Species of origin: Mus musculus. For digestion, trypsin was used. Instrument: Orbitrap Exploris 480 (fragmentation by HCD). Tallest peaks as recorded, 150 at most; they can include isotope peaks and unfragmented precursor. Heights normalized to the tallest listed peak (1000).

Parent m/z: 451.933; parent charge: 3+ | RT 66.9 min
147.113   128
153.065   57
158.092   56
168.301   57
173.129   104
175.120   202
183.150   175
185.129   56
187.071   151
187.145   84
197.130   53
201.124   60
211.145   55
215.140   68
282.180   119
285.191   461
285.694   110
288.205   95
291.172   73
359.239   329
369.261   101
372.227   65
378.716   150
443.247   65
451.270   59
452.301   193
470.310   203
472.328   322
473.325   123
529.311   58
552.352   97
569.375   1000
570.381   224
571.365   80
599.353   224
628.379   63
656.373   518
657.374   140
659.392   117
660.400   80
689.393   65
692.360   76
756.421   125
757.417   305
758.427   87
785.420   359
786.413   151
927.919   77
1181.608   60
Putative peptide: RVLTEGEPLALR - 99%
Chemical formula: C59H104N18O18; Intensity explained: 75%; Bonds covered: 9 of 11; Species: Mus musculus; Measured neutral mass: 1352.777 Da; Order not fixed by the main ion series: R1-L3
Matched peaks:
m/z 175.12: y1
m/z 288.21: y2
m/z 359.24: y3
m/z 472.33: y4
m/z 569.38: y5
m/z 285.19: y5²⁺
m/z 369.26: b3
m/z 470.31: b4
m/z 599.35: b5
m/z 656.37: b6
m/z 785.42: b7
m/z 158.09: y1-NH3
m/z 552.35: y5-NH3
m/z 291.17: b5-H2O²⁺
m/z 628.38: a6
m/z 757.42: a7
m/z 183.15: int(PL-CO)
m/z 185.13: int(LA)
m/z 187.07: int(EG)
m/z 187.15: int(LT-CO)
m/z 197.13: int(LT-H2O)
m/z 211.15: int(PL)
m/z 215.14: int(LT)
m/z 282.18: int(PLA)
m/z 285.69: y5²⁺ 13C
m/z 570.38: y5 13C
m/z 657.37: b6 13C
m/z 758.43: a7 13C